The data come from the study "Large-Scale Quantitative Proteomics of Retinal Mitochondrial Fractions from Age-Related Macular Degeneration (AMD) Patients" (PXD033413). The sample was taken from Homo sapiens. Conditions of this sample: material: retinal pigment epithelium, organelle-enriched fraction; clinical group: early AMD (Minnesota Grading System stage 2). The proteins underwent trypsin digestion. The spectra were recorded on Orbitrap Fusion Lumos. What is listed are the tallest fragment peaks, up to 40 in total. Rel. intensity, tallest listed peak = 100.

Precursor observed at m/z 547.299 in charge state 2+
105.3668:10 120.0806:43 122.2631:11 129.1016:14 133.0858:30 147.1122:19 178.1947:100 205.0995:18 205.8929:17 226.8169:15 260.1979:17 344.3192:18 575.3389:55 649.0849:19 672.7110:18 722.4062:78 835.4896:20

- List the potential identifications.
  (-17.03)-QFLFDSILK - confident

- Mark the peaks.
  147.1122: y1 | 260.1979: y2 | 575.3389: y5 | 722.4062: y6 | 835.4896: y7 | 129.1016: y1-H2O | 120.0806: imm. F

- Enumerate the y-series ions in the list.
  y1, y2, y5, y6 and y7.

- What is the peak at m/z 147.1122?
  The identity of the m/z 147.1122 peak is y1: the last residue (K), charge 1+.

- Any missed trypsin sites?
  No site was missed.